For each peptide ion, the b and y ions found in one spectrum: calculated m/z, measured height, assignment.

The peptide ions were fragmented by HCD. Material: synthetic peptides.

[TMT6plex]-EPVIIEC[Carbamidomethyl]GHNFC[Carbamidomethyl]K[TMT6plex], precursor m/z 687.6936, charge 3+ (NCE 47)
(359.213,100) b1
(555.334,87) b3
(668.418,66) b4
(456.266,34) b2
(376.276,33) y1
(536.306,30) y2
(683.375,16) y3
(797.418,14) y4
(781.502,13) b5
(910.545,8) b6
(1127.597,3) b8
(1070.575,2) b7
(467.742,1) y5++
(934.477,1) y5
(991.498,1) y6

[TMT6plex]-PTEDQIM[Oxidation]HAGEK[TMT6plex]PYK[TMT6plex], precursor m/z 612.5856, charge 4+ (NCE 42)
(672.340,100) b4
(625.879,88) y7++
(800.399,88) b5
(590.361,70) y6++
(636.392,67) y3
(557.313,30) b3
(694.409,29) y8++
(376.276,25) y1
(913.483,22) b6
(497.328,21) y4++
(428.271,19) b2
(463.275,11) y8+++
(561.850,8) y5++
(539.339,7) y2
(1060.518,5) b7
(993.650,3) y4
(1179.714,3) y6
(318.700,1) y3++
(1250.751,1) y7

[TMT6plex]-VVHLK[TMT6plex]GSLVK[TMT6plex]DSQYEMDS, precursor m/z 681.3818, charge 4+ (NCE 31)
(791.137,100) b15+++
(693.768,88) b13+++
(748.122,46) b14+++
(622.071,30) b11+++
(221.077,29) y2
(583.729,21) b10+++
(651.082,20) b12+++
(834.817,18) b16+++
(873.159,15) b17+++
(106.050,12) y1
(352.117,11) y3
(431.620,6) b8+++
(464.643,5) b9+++
(329.239,4) b1
(345.908,4) b5+++
(393.925,4) b7+++
(428.307,4) b2
(518.358,4) b5++
(646.926,4) b8++
(283.187,2) b3++
(565.366,2) b3
(590.384,2) b7++
(678.450,2) b4
(696.461,2) b9++
(364.915,1) b6+++
(481.160,1) y4
(644.223,1) y5

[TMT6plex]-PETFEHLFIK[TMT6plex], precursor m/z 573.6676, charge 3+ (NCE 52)
(557.313,100) b3
(376.276,80) y1
(456.266,75) b2
(704.382,49) b4
(833.424,46) b5
(489.360,36) y2
(636.428,26) y3
(485.745,8) b6++
(749.512,7) y4
(632.369,6) y8++
(970.483,2) b6
(327.223,1) b1

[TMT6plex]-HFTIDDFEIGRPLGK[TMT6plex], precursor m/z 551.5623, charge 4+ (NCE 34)
(738.406,100) y11++
(549.845,89) y8++
(485.324,87) y7++
(623.379,62) y9++
(680.893,57) y10++
(308.176,45) b3++
(615.345,45) b3
(428.782,44) y6++
(367.229,41) b1
(479.745,38) b6++
(514.298,22) b2
(422.232,21) b5++
(794.948,21) y12++
(643.434,19) y4
(958.483,12) b6
(257.652,9) b2++
(433.297,7) y2
(364.718,6) b4++
(843.456,5) b5
(322.221,4) y4++
(728.429,4) b4
(845.472,4) y13++
(376.276,3) y1
(553.279,3) b7++
(617.801,3) b8++
(184.118,2) b1++
(400.271,2) y5++
(546.381,2) y3
(1105.552,1) b7
(1234.594,1) b8

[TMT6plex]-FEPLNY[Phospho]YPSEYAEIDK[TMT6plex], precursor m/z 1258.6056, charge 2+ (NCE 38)
(506.281,100) b2
(376.276,88) y1
(377.239,42) b1
(1280.657,39) y9
(491.303,27) y2
(830.461,25) b5
(604.387,21) y3
(733.429,19) y4
(716.418,18) b4
(804.466,18) y5
(967.530,17) y6
(1073.491,15) b6
(603.334,14) b3
(1443.720,14) y10
(1236.554,13) b7
(1096.572,8) y7

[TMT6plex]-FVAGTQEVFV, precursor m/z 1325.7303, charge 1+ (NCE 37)
(377.239,100) b1
(476.307,71) b2
(547.344,44) b3
(962.514,40) b7
(604.366,34) b4
(833.472,26) b6
(705.413,22) b5
(1061.583,6) b8
(265.155,2) y2

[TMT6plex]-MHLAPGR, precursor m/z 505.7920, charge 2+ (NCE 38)
(498.270,100) b2
(682.391,72) b4
(611.354,68) b3
(361.211,60) b1
(650.373,55) y6
(175.119,53) y1
(329.193,46) y3
(513.314,41) y5
(400.230,36) y4
(325.690,15) y6++
(341.699,9) b4++
(232.140,4) y2
(418.736,2) b6++
(779.444,2) b5

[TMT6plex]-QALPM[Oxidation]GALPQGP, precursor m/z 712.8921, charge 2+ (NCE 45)
(542.350,100) b3
(429.266,81) b2
(358.229,39) b1
(116.071,15) y1
(398.203,13) y4
(173.092,12) y2
(301.151,7) y3
(843.460,5) b6
(914.497,4) b7
(639.403,2) b4
(786.438,2) b5